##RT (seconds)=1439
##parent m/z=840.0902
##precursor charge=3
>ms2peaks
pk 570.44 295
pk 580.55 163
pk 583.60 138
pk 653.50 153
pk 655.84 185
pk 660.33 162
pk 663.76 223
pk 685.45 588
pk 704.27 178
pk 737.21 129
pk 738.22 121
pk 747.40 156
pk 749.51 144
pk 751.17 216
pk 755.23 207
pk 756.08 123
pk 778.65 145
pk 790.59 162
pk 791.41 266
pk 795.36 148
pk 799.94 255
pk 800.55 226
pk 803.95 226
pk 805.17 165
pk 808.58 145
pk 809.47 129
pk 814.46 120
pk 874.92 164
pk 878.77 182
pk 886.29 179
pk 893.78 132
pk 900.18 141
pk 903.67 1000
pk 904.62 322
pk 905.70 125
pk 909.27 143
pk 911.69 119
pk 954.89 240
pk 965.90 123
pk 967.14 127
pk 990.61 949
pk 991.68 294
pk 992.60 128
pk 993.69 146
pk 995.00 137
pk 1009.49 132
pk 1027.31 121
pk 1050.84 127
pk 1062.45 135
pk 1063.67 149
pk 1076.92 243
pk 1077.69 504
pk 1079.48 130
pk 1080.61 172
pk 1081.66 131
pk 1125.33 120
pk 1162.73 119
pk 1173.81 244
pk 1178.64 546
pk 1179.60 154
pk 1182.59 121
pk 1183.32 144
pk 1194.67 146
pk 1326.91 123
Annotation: y5+ 570.44, y6+ 685.45, b15++ 808.58, y8+ 903.67, y8+ iso1 904.62, y9+ 990.61, y9+ iso1 991.68, b9+ 993.69, y10+ or y20++ 1077.69, b10+ 1080.61, b10+ iso1 1081.66, y11+ 1178.64, y11+ iso1 1179.60, b22++ 1182.59
First choice: LK[Label:13C(6)15N(2)]DLNSQADSLM[Oxidation]TSSAFDTSQVK[Label:13C(6)15N(2)]
P(correct): 0.99
Also possible: -
Modifications: a heavy SILAC label on K2, oxidation on M12 and a heavy SILAC label on K23 | Molecular formula: C92[13C]12H172N24[15N]4O41S | Monoisotopic mass: 2517.2239 Da | Matched intensity: 40% | Bond coverage: 8 of 22 | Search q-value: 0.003 | Observed mass: 2517.249 Da

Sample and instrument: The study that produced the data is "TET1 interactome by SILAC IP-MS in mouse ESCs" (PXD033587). Origin (species): Mus musculus. Experimental condition: material: embryonic stem cells; silac mix: empty vector IP (light) vs Tet1 FLAG IP (heavy). Protease: trypsin. Acquired on LTQ Orbitrap Velos with CID. Fragment tolerance: 0.5 m/z.